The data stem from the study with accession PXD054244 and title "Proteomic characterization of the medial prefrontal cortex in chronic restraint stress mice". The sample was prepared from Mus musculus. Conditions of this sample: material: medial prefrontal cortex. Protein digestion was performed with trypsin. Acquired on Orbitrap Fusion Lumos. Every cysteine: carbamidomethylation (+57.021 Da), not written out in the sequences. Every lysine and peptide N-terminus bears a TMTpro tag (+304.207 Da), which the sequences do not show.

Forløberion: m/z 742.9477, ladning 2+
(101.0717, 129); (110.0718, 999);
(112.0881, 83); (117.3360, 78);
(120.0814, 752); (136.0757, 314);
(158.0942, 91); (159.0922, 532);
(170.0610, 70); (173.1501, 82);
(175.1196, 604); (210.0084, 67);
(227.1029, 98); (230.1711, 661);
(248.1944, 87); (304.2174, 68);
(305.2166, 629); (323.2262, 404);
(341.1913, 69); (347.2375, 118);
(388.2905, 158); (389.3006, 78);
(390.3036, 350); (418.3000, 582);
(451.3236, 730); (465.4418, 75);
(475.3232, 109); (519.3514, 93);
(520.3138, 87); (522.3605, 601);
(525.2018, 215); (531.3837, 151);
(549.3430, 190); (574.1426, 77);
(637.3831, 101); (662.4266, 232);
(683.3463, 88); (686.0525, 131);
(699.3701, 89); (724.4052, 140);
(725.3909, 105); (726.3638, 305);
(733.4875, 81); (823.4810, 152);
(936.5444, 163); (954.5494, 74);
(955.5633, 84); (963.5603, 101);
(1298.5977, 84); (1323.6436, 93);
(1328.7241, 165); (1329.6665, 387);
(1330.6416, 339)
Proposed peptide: LMLWDAK
Chance of being right: 98%
Next best: n/a
Mods: only the fixed ones
Theoretical neutral mass: 1483.8718 Da
From protein: E3 ubiquitin-protein ligase UBR1 (Ubr1, O70481)
Residues: 355-361
Precursor neutral mass: 1483.881 Da
Order not shown by the fragments: none
Ion assignments: imm. W (159.0922), intact tag (305.2166), a1 (390.3036), b1 (418.3000), y1 (451.3236), y2 (522.3605), b2 (549.3430), y3 (637.3831), b3 (662.4266), y5 (936.5444)